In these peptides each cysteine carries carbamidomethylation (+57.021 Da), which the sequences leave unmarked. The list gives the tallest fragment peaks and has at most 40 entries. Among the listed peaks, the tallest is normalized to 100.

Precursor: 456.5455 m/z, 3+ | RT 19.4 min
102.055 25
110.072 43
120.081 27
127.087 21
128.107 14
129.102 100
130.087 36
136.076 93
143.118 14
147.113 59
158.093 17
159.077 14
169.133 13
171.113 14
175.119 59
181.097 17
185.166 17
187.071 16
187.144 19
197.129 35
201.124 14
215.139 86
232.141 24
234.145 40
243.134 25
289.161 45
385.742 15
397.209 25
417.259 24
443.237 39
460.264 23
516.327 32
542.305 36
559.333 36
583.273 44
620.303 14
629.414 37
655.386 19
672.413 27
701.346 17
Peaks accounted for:
* 102.055 = Imm-E
* 110.072 = Imm-H
* 120.081 = Imm-F
* 129.102 = y1-H2O
* 130.087 = y1-NH3
* 136.076 = Imm-Y
* 147.113 = y1
* 234.145 = y2
* 397.209 = y3
* 583.273 = y5
Likeliest peptide: AFHNDSLGEYSK
Assignment confidence: 90%
Runners-up: none
Modified residues: none; Chemical formula: C60H86N16O21; Calculated monoisotopic mass: 1366.6153 Da; Precursor error: -0.5 ppm; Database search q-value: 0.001; Species: Phaeodactylum tricornutum; Stretches of unproven order: A1-L7, G8-E9

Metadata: The sample analysed here came from Phaeodactylum tricornutum. Experimental condition: strain: Pt1 CCMP2561; material: cells; time: 7 days. The proteins underwent trypsin digestion. Fragmentation by HCD; spectra measured on Q Exactive HF.